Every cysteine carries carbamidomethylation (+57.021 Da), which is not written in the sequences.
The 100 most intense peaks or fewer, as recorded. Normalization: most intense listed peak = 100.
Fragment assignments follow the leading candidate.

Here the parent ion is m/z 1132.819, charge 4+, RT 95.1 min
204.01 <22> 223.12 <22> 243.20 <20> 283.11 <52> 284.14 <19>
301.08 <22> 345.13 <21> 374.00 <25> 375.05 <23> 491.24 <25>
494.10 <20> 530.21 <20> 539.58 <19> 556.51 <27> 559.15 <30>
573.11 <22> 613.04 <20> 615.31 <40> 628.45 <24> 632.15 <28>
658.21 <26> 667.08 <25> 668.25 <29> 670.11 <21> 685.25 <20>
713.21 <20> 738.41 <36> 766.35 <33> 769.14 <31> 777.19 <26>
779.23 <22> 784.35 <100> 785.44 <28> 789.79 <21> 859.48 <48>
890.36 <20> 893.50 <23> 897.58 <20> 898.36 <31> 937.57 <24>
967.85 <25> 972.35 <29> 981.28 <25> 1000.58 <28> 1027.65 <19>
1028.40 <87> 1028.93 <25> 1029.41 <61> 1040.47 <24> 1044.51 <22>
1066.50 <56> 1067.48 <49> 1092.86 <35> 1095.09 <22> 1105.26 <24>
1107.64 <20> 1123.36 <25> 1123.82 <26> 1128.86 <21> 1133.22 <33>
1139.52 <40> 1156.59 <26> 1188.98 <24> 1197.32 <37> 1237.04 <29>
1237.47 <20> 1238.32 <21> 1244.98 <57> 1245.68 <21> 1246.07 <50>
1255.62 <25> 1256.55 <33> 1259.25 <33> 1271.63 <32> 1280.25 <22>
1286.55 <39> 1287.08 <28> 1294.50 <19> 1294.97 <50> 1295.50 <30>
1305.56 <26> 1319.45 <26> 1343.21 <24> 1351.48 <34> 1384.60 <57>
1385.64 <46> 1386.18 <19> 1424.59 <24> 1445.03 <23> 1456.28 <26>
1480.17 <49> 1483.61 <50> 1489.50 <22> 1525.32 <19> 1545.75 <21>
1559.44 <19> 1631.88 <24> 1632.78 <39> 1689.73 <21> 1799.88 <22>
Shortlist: none found

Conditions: Proteolytic enzyme: trypsin. Fragmentation by HCD. Expect fragment mass errors of up to 0.5 m/z.